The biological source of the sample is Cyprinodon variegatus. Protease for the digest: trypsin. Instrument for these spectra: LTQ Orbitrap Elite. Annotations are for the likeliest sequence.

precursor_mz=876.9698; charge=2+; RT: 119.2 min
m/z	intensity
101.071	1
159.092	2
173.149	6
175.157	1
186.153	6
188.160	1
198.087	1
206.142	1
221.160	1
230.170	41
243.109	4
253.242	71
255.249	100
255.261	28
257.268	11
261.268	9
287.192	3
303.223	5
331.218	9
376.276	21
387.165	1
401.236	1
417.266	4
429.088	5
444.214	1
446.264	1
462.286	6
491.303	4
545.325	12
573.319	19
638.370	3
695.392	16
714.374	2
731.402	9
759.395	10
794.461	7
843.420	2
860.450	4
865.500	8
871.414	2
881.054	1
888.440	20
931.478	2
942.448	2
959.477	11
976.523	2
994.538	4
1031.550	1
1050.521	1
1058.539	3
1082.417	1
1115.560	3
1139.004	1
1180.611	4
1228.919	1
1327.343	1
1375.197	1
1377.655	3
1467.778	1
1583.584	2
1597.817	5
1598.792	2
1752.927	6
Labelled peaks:
| m/z | ion |
|---|---|
| 376.276 | y1 |
| 491.303 | y2 |
| 638.370 | y3 |
| 695.392 | y4 |
| 794.461 | y5 |
| 865.500 | y6 |
| 994.538 | y7 |
| 1180.611 | y8 |
| 331.218 | b1 |
| 573.319 | b3 |
| 759.395 | b4 |
| 888.440 | b5 |
| 959.477 | b6 |
| 1058.539 | b7 |
| 1115.560 | b8 |
| 1377.655 | b10 |
| 976.523 | y7-18 |
| 871.414 | b5-17 |
| 942.448 | b6-17 |
| 303.223 | a1 |
| 417.266 | a2 |
| 545.325 | a3 |
| 731.402 | a4 |
| 860.450 | a5 |
| 931.478 | a6 |
| 1752.927 | parent |
| 387.165 | int WEA |
| 101.071 | Q immonium |
| 159.092 | W immonium |
| 230.170 | intact tag |
Plausible peptides:
  (tmt)-TNQWEAVGFDK(tmt) [almost certain, 99%]
Modified residues: a TMT 6/10/11-plex tag on the N-terminus and a TMT 6/10/11-plex tag on K11
Error: +0.1 ppm
Backbone bonds with an ion: 9 of 10
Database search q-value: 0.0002
Taxon: Cyprinodon variegatus
Measured neutral mass: 1751.925 Da
Order taken from the database: N2-Q3